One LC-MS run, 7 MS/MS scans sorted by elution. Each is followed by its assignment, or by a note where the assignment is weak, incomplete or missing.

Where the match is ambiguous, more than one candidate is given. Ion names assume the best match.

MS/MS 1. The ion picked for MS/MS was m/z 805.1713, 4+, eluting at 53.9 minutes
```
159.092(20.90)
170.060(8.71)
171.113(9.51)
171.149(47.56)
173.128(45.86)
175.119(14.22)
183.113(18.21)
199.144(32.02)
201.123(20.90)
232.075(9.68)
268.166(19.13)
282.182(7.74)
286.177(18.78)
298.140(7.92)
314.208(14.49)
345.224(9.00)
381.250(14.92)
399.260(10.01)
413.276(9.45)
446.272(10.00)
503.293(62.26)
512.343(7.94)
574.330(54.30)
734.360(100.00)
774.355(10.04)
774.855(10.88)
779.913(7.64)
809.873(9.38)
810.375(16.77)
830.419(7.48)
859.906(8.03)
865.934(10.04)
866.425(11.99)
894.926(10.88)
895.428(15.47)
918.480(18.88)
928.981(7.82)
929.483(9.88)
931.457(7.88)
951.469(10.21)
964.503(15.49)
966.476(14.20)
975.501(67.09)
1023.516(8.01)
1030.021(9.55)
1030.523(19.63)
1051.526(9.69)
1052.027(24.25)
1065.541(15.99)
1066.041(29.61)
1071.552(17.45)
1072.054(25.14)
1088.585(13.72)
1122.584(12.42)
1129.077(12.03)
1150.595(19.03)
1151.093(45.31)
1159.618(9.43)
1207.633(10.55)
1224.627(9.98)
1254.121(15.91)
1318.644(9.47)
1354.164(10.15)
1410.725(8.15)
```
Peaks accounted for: 175.119 [y1 +R] | 345.224 [y3 +GL] | 446.272 [y4 +T] | 503.293 [y5 +G] | 574.330 [y6 +A] | 734.360 [y7 +C[Carbamidomethyl]] | 918.480 [y9 +IA] | 975.501 [y10 +G] | 1088.585 [y11 +L] | 1159.618 [y12 +A] | 1071.552 [y21 2+] | 199.144 [b2 +VV] | 286.177 [b3 +S] | 399.260 [b4 +L] | 512.343 [b5 +L] | 928.981 [b17 2+] | 964.503 [b18 2+ +A] | 1030.021 [b19 2+ +M] | 1065.541 [b20 2+ +A] | 1150.595 [b22 2+ +LG] | 268.166 [b3-H2O] | 381.250 [b4-H2O] | 171.149 [a2] | 171.113 [internal-LG] | 173.128 [internal-SL-CO] | 183.113 [internal-SL-H2O] | 201.123 [internal-SL] | 232.075 [internal-AC[Carbamidomethyl]] | 314.208 [internal-SLL] | 413.276 [internal-VSLL] | 929.483 [b17 2+ isotope] | 1030.523 [b19 2+ isotope] | 1066.041 [b20 2+ isotope] | 1072.054 [y21 2+ isotope] | 1151.093 [b22 2+ isotope]
Putative peptide: VVSLLAESYNPHVRYGAAMALGIAC[Carbamidomethyl]AGTGLR
Match confidence: 0.99
Chemical formula: C141H229N41O41S2
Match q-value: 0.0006
Precursor neutral mass: 3216.656 Da
Order taken from the database: A6-N10, P11-A17, I23-A24, G29-L30

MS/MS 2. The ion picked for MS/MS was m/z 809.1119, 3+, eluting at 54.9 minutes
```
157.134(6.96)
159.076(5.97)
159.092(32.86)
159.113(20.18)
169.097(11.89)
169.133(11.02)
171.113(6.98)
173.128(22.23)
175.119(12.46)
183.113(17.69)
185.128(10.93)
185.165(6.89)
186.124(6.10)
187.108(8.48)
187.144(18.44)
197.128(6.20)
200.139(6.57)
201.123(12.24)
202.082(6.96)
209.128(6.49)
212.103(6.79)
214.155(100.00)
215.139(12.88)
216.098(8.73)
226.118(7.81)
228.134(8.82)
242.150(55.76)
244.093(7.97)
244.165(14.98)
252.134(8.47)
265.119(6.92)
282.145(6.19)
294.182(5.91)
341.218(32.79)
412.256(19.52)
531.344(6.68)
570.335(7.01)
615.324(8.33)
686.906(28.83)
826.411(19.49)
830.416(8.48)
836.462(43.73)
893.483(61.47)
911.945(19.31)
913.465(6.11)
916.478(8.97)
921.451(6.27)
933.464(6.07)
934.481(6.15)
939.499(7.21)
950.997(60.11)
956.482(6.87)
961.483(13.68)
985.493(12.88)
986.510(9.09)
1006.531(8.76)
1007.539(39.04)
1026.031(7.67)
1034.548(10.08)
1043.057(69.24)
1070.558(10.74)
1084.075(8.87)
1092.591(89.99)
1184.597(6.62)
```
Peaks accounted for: 175.119 [y1 +R] | 570.335 [y5] | 686.906 [y12 2+] | 836.462 [y15 2+ +PSD] | 893.483 [y16 2+ +N] | 950.997 [y17 2+ +D] | 1007.539 [y18 2+ +I] | 1043.057 [y19 2+ +A] | 1092.591 [y20 2+ +V] | 242.150 [b2 +[Carbamidomethyl]-AI] | 341.218 [b3 +V] | 412.256 [b4 +A] | 1034.548 [y19-NH3 2+] | 1084.075 [y20-NH3 2+] | 214.155 [a2] | 157.134 [internal-AI-CO] | 171.113 [internal-VA] | 173.128 [internal-IS-CO] | 183.113 [internal-IS-H2O] | 185.128 [internal-AI] | 201.123 [internal-IS] | 212.103 [internal-NP]
Putative peptide: [Carbamidomethyl]-AIVAIDNPSDIFVISSRPIGQR
Match confidence: 0.30
Precursor neutral mass: 2424.314 Da

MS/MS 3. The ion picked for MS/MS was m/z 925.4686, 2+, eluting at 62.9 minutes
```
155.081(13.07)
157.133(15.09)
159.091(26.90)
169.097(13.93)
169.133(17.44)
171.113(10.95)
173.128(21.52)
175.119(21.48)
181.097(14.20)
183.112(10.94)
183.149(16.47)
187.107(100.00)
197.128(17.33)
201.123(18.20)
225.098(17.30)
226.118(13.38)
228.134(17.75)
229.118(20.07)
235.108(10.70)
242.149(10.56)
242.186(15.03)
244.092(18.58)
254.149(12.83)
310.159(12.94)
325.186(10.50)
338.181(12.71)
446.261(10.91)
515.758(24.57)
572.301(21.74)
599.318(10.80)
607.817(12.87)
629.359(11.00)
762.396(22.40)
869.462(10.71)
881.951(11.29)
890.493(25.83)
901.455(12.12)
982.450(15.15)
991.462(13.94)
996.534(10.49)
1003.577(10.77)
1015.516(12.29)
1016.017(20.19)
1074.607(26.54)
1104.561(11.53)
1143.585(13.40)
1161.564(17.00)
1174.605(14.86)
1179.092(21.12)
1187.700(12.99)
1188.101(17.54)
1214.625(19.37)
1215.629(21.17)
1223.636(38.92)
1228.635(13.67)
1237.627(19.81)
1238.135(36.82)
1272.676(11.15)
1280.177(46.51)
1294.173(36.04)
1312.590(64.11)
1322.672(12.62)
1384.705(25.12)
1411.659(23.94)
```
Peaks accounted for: 175.119 [y1 +R] | 982.450 [y8] | 1312.590 [y11 +GC[Carbamidomethyl]I] | 1411.659 [y12 +V] | 242.149 [b3 +ALG] | 157.133 [a2] | 159.091 [imm. W]
Putative peptide: ALGPVVGC[Carbamidomethyl]IAFWC[Carbamidomethyl]VGSR isolated at M+1
Match confidence: 0.65
Precursor neutral mass: 1848.923 Da (M+1 peak)

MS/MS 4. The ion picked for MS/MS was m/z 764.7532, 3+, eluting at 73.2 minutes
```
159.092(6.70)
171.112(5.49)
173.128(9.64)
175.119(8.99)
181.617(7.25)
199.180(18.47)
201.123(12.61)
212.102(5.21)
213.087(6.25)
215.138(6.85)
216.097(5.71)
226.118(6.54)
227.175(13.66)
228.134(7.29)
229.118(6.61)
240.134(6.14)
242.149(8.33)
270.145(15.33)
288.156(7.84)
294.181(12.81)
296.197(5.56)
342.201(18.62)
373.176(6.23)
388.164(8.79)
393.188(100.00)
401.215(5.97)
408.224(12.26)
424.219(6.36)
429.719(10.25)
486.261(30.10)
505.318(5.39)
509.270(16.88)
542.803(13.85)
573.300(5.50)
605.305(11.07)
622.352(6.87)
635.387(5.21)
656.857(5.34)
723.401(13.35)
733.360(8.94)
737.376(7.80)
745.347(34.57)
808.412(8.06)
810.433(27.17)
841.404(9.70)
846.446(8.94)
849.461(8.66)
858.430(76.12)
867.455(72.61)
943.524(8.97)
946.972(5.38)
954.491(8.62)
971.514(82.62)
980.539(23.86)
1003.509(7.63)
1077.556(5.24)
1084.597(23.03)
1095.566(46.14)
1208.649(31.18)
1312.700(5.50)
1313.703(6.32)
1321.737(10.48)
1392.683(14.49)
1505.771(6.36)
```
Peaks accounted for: 294.181 [y2 +FK] | 408.224 [y3 +N] | 509.270 [y4 +T] | 622.352 [y5 +L] | 723.401 [y6 +T] | 810.433 [y7 +S] | 867.455 [y8 +G] | 980.539 [y9 +L] | 1095.566 [y10 +D] | 1208.649 [y11 +I] | 1321.737 [y12 +I] | 216.097 [b2 +[Carbamidomethyl]-SA] | 486.261 [b5 +KAA] | 573.300 [b6 +S] | 745.347 [b8 +GD] | 373.176 [b8 2+] | 858.430 [b9 +L] | 429.719 [b9 2+] | 971.514 [b10 +I] | 1084.597 [b11 +I] | 542.803 [b11 2+] | 1312.700 [b13 +ID] | 656.857 [b13 2+] | 1077.556 [y10-H2O] | 841.404 [b9-NH3] | 954.491 [b10-NH3] | 943.524 [a10] | 171.112 [internal-LG] | 199.180 [internal-LI-CO] | 201.123 [internal-DL-CO] | 215.138 [internal-TL] | 227.175 [internal-LI] | 229.118 [internal-DL] | 342.201 [internal-DLI] | 1313.703 [b13 isotope]
Putative peptide: [Carbamidomethyl]-SAKAASGDLIIIDLGSTLTNFK
Match confidence: 0.45
Lower-ranked matches: SAK[Carbamidomethyl]AASGDLIIIDLGSTLTNFK, 0.05
Precursor neutral mass: 2291.238 Da

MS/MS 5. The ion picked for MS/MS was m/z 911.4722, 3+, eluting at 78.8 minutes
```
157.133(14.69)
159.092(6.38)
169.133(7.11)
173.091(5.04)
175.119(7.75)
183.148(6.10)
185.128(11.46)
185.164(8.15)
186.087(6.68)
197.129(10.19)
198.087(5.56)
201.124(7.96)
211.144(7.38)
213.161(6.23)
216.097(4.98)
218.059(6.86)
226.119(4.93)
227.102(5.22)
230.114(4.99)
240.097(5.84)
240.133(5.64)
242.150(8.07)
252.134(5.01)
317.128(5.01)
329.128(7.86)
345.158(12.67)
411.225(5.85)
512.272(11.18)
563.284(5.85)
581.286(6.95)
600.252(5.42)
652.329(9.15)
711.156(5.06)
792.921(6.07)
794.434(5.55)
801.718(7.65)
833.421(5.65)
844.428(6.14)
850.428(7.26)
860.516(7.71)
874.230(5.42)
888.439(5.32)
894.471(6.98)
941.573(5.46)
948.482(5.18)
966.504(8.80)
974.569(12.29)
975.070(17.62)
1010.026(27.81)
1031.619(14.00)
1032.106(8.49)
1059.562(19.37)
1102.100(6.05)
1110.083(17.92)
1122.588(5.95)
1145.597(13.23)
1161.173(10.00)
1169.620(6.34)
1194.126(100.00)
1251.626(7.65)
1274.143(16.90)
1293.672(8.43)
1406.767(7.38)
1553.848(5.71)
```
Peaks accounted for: 175.119 [y1 +R] | 966.504 [y16 2+] | 1010.026 [y17 2+ +S] | 1059.562 [y18 2+ +V] | 1110.083 [y19 2+ +T] | 1145.597 [y20 2+ +A] | 1194.126 [y21 2+ +P] | 1274.143 [y22 2+ +C[Carbamidomethyl]] | 185.128 [b2 +AI] | 345.158 [b3 +C[Carbamidomethyl]] | 157.133 [a2] | 173.091 [internal-AT] | 186.087 [internal-AN] | 201.124 [internal-TV] | 329.128 [internal-C[Carbamidomethyl]PA] | 159.092 [imm. W]
Putative peptide: AIC[Carbamidomethyl]PATVSITMSILRQWESANNLR isolated at M+1
Match confidence: 0.90
Chemical formula: C117H195N35O36S2
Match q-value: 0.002
Precursor neutral mass: 2731.395 Da (M+1 peak)
Order taken from the database: A1-I2, I9-L23

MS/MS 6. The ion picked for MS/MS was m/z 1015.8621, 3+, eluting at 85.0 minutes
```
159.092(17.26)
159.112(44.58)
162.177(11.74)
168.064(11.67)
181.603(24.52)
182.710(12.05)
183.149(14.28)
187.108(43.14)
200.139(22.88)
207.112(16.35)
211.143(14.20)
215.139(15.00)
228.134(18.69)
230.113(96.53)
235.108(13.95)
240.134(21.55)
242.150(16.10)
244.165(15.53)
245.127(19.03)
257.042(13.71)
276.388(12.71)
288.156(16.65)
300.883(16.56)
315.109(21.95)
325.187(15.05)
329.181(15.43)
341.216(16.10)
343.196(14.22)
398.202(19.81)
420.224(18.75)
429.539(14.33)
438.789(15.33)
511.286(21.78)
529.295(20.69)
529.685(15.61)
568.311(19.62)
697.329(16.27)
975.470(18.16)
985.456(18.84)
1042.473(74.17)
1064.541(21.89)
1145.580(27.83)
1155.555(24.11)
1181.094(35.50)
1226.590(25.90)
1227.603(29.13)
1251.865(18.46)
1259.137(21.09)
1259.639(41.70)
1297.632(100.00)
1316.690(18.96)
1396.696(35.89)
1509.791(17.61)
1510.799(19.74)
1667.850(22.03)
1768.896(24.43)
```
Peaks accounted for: 420.224 [y3 +WSK] | 697.329 [y5 +NY] | 985.456 [y7 +C[Carbamidomethyl]K] | 1042.473 [y8 +G] | 1155.555 [y9 +I] | 1226.590 [y10 +A] | 1297.632 [y11 +A] | 1396.696 [y12 +V] | 1509.791 [y13 +L] | 1667.850 [y15 +SA] | 1768.896 [y16 +T] | 1145.580 [y21 2+] | 1181.094 [y22 2+ +A] | 1259.137 [y24 2+ +GV] | 187.108 [b2 +SV] | 288.156 [b3 +T] | 529.295 [b5 +QL] | 398.202 [b4-H2O] | 511.286 [b5-H2O] | 568.311 [b6-H2O] | 159.112 [a2] | 207.112 [internal-AY-CO] | 228.134 [internal-GVA] | 230.113 [internal-TQ] | 235.108 [internal-AY] | 242.150 [internal-QL] | 325.187 [internal-TQL-H2O] | 329.181 [internal-VTQ] | 341.216 [internal-LGVA] | 343.196 [internal-TQL] | 159.092 [imm. W] | 1227.603 [y10 isotope] | 1259.639 [y24 2+ isotope] | 1510.799 [y13 isotope]
Putative peptide: SVTQLGVAYVSATTSALVAAIGC[Carbamidomethyl]KNYWSK
Match confidence: 0.99
Chemical formula: C136H217N35O42S
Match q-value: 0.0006
Precursor neutral mass: 3044.564 Da
Order taken from the database: S1-V2, Q4-L5, G6-V7, Y9-T13, S15-A16, C23-K24, N25-Y26, W27-K29

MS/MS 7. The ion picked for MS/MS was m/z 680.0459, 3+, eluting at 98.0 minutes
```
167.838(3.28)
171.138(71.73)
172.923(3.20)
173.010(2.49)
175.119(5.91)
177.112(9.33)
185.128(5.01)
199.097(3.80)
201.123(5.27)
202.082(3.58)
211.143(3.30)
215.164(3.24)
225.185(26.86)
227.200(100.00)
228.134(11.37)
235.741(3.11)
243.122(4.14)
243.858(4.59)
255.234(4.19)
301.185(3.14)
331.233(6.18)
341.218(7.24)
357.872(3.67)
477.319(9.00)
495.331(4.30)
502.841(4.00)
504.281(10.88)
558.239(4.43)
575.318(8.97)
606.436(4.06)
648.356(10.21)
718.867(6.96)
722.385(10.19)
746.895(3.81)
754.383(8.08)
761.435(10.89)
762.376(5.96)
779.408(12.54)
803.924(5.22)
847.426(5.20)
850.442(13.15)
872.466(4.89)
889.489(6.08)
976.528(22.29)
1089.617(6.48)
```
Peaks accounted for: 331.233 [y3 +IAK] | 648.356 [y6 +TTD] | 761.435 [y7 +L] | 889.489 [y8 +Q] | 976.528 [y9 +S] | 1089.617 [y10 +L] | 228.134 [b2 +[Carbamidomethyl]-IG] | 341.218 [b3 +I] | 504.281 [b4 +Y] | 575.318 [b5 +A] | 722.385 [b6 +F] | 779.408 [b7 +G] | 850.442 [b8 +A] | 201.123 [y2-NH3] | 872.466 [y8-NH3]
Putative peptide: [Carbamidomethyl]-IGIYAFGAVLSQLTTDIAK
Match confidence: 0.75
Precursor neutral mass: 2037.116 Da

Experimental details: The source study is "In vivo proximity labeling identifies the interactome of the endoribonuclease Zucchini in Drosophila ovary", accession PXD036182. Sample organism: Drosophila melanogaster. TurboID proximity labeling in Drosophila ovaries was used to map the proximal proteome of the piRNA biogenesis endoribonuclease Zucchini (Zuc). Biotinylated peptides from ovaries expressing Zuc-TurboID were compared with a control TurboID construct, here a nuclear export signal (NES) TurboID. Sample conditions: material: ovary; genotype: transgenic Zucchini-TurboID; treatment: bait: Zucchini-TurboID; extract: streptavidin-enriched biotinylated peptides. Protease for the digest: trypsin. Note that the data were acquired on Orbitrap Eclipse with HCD fragmentation.